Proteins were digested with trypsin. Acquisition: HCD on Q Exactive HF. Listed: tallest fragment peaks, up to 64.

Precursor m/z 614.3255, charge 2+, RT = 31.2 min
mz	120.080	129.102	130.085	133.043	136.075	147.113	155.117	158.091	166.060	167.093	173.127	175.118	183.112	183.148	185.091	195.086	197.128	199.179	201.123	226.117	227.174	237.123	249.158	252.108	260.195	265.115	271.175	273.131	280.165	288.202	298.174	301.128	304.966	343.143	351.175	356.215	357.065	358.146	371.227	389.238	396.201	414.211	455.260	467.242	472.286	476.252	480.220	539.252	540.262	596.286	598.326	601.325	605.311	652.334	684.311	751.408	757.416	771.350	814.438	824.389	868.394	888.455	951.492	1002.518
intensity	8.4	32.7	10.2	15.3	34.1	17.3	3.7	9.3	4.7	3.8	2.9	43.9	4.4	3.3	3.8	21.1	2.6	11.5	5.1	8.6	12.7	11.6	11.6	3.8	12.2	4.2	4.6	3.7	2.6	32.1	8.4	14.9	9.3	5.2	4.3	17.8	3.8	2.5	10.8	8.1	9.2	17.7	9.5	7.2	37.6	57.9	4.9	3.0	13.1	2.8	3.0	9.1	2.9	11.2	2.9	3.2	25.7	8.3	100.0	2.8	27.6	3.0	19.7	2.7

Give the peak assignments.
136.075 [imm Y], 158.091 [y1-NH3], 167.093 [internal-HG-CO], 173.127 [internal-SL-CO], 175.118 [y1], 183.112 [internal-SL-H2O], 185.091 [internal-PS], 195.086 [internal-HG], 201.123 [internal-SL], 249.158 [a2], 252.108 [internal-HGG], 271.175 [y2-NH3], 273.131 [internal-YH-CO], 280.165 [internal-PSL-H2O], 288.202 [y2], 298.174 [internal-PSL], 301.128 [internal-YH], 351.175 [internal-HGGV], 396.201 [b3-H2O], 414.211 [b3], 455.260 [y4-NH3], 467.242 [y9-H2O++], 472.286 [y4], 476.252 [y9++], 601.325 [y5], 757.416 [y7], 814.438 [y8], 951.492 [y9]

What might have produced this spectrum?
IYHGGVEPSLR, probability 99%